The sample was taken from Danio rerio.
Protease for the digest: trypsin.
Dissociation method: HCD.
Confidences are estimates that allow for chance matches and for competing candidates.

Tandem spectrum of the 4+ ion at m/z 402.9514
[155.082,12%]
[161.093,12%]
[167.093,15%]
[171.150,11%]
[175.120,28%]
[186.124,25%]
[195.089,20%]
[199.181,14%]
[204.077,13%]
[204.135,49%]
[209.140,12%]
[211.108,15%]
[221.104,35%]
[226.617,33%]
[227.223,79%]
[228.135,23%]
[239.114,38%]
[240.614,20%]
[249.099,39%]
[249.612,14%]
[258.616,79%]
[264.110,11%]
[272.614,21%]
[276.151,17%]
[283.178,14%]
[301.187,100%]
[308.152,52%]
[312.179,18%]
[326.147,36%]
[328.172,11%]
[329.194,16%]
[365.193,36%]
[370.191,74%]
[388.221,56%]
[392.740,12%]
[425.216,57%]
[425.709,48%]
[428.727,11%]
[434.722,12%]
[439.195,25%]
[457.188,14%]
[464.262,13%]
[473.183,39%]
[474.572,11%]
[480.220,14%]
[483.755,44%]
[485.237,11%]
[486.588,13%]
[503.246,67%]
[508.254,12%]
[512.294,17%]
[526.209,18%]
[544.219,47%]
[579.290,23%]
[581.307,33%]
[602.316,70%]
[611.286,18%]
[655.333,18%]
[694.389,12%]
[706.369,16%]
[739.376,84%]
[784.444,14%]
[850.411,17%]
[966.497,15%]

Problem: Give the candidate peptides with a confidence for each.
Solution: STHM(+15.99)AVVQHVDSPGK
Probability correct: 99%

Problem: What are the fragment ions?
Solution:
204.135  y2
301.187  y3
388.221  y4
503.246  y5
602.316  y6
739.376  y7
370.191  y7++
966.497  y9
483.755  y9++
326.147  b3
473.183  b4
544.219  b5
272.614  b5++
611.286  b11++
186.124  y2-H2O
283.178  y3-H2O
485.237  y5-H2O
850.411  y8-NH3
425.216  y8-H2O++
425.709  y8-NH3++
480.220  b5-CH4SO
526.209  b5-H2O
579.290  b6-CH4SO
161.093  a2
155.082  internal PG
221.104  internal TH-H2O
228.135  internal VQ
239.114  internal TH
365.193  internal VQH
439.195  internal HVDS
457.188  internal THM(+15.99)A
464.262  internal VVQH

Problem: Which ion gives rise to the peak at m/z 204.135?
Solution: The peak at m/z 204.135 belongs to y2, i.e. the last 2 residues (GK), charge 1+.

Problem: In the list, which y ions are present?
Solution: y2, y3, y4, y5, y6, y7 and y9.